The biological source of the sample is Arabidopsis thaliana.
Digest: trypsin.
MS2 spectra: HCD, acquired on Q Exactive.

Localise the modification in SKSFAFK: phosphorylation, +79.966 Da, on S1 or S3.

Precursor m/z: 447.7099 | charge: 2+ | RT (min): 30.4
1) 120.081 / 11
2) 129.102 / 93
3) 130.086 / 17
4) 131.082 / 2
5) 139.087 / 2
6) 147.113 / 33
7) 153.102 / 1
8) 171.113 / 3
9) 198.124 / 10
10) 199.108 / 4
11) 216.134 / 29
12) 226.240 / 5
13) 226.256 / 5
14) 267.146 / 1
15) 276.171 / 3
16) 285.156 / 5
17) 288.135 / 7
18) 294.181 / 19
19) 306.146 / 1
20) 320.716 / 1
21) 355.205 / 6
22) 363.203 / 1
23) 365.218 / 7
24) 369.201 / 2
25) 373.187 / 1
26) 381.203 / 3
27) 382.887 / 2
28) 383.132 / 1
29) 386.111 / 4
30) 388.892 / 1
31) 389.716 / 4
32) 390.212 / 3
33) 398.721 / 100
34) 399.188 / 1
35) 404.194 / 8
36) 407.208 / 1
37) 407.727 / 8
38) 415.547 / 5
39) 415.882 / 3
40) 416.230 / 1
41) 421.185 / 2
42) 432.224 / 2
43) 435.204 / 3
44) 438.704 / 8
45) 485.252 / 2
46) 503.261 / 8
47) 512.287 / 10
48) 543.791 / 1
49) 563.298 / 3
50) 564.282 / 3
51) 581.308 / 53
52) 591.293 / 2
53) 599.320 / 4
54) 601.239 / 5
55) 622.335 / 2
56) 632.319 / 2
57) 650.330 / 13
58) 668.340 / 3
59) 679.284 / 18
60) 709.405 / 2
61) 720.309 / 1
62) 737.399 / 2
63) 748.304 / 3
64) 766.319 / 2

The modification resides on S3; written in full, SKS[Phospho]FAFK. The observation of b2 at 216.134, y6++ at 404.194 and y5 at 679.284 is consistent with S3 and inconsistent with S1.

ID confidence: firm, 99%
Peak annotations: 398.721 (precursor-H3PO4++), 129.102 (y1-H2O), 581.308 (y5-H3PO4), 147.113 (y1), 216.134 (b2), 294.181 (y2), 679.284 (y5), 130.086 (y1-NH3), 650.330 (b6-H3PO4), 120.081 (imm. F), 512.287 (y4), 198.124 (b2-H2O), 404.194 (y6++), 438.704 (precursor-H2O++), 503.261 (b5-H3PO4), 365.218 (y3), 355.205 (y6-H3PO4++), 601.239 (b5), 285.156 (b3-H3PO4), 386.111 (internal-S[Phospho]FA), 199.108 (b2-NH3), 748.304 (b6), 276.171 (y2-H2O), 432.224 (b4-H3PO4), 709.405 (y6-H3PO4), 720.309 (a6), 383.132 (b3)